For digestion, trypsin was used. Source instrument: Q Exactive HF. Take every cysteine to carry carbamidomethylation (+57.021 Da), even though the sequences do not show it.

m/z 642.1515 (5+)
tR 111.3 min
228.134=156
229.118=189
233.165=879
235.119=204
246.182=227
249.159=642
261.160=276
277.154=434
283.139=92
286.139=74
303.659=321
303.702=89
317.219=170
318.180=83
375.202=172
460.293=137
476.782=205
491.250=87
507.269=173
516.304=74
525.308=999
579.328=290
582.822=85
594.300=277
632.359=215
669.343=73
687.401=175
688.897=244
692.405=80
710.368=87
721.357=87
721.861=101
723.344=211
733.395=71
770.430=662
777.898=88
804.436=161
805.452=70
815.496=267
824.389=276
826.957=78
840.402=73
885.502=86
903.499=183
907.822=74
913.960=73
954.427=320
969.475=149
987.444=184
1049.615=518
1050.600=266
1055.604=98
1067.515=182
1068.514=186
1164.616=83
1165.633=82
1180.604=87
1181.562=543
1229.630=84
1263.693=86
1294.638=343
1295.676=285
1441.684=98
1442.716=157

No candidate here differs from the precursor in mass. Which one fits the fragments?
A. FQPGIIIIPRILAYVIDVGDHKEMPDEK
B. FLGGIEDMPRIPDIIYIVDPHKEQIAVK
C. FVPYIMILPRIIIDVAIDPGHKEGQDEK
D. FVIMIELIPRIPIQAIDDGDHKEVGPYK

Candidate B. Matched ions (b and y): 0 for A, 20 for B, 1 for C and 1 for D.

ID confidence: 99%
Fragment matches: 246.182: y2+, 317.219: y3+, 687.401: y6+, 815.496: y7+, 476.782: y8++, 1049.615: y9+, 525.308: y9++, 1164.616: y10+, 582.822: y10++, 1263.693: y11+, 632.359: y11++, 688.897: y12++, 770.430: y13++, 826.957: y14++, 261.160: b2+, 318.180: b3+, 375.202: b4+, 1229.630: b11+, 721.357: b13++, 777.898: b14++, 516.304: y9-H2O++, 233.165: a2+, 228.134: int(LGG), 229.118: int(DI), 235.119: int(PH), 249.159: int(IY-CO), 277.154: int(IY), 491.250: int(YIVD), 579.328: int(PRIPD), 692.405: int(PRIPDI), 733.395: int(PHKEQI), 721.861: b13++ isotope